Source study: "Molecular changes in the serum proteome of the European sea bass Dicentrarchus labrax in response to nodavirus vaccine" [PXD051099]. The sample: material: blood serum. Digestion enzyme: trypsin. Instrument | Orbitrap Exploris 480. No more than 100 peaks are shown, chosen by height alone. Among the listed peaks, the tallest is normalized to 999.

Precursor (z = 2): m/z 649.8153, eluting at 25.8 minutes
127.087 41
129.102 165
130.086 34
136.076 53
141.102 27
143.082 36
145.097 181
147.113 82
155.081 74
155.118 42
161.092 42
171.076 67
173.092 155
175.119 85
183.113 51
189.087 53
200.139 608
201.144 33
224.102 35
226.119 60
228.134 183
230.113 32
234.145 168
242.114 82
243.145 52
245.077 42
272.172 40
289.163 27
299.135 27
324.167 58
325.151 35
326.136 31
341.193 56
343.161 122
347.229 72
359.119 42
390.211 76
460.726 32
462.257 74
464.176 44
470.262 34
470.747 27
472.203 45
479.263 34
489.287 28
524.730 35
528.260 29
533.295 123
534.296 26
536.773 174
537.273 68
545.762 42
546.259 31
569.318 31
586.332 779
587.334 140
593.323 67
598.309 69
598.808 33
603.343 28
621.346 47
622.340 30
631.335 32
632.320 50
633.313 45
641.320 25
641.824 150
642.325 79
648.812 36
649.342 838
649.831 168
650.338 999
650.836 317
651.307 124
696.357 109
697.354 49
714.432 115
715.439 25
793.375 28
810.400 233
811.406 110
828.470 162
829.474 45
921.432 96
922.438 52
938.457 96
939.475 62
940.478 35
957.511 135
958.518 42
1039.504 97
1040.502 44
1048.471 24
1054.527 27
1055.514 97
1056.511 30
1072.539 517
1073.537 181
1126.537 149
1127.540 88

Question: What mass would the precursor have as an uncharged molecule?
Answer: From (m/z − 1.00728) × 2 we get 1297.616 Da.

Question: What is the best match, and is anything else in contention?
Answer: ATSTQNYADISK, 99%

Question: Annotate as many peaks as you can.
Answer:
y1	147.11
y2	234.15
y3	347.23
y4	462.26
y5	533.30
y6	696.36
y7	810.40
y8	938.46
y9	1039.50
y10	1126.54
b2	173.09
y1-H2O	129.10
y1-NH3	130.09
y7-NH3	793.38
y8-NH3	921.43
y8-H2O^2	460.73
b2-H2O	155.08
b3-H2O	242.11
b4-H2O	343.16
b5-NH3	472.20
a2	145.10
NYAD internal	464.18
imm. Y	136.08
y5 13C	534.30
y6 13C	697.35
y7 13C	811.41
y8-NH3 13C	922.44
y9 13C	1040.50
y10 13C	1127.54

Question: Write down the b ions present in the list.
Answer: b2.

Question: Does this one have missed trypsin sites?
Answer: The peptide contains none.

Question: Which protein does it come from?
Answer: Periostin (postnb, A0A8C4I9T9), residues 108 to 119.